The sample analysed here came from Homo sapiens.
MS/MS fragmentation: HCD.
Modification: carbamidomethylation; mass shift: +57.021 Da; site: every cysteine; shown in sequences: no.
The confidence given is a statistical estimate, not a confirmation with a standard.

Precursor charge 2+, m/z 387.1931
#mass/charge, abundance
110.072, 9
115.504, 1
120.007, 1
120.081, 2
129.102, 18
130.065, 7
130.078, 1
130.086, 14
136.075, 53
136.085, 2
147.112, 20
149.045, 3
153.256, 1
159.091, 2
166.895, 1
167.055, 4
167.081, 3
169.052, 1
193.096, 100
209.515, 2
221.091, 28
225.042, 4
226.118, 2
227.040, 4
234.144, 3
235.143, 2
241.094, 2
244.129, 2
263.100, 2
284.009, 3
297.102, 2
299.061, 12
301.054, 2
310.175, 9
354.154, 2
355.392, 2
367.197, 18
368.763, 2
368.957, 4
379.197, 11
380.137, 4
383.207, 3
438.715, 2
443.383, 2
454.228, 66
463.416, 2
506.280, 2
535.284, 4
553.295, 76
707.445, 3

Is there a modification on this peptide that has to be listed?
No modification to report.

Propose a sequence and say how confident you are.
GYVSGYK (99%)

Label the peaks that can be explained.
{"y1": 147.11, "y2": 310.18, "y3": 367.20, "y4": 454.23, "y5": 553.30, "b2": 221.09, "y1-H2O": 129.10, "y1-NH3": 130.09, "y5-H2O": 535.28, "a2": 193.10, "VSG-H2O internal": 226.12, "VSG internal": 244.13, "immonium Y": 136.08}

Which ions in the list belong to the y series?
y1, y2, y3, y4 and y5.

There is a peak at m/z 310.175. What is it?
m/z 310.175 is y2: the last 2 residues (YK), charge 1+.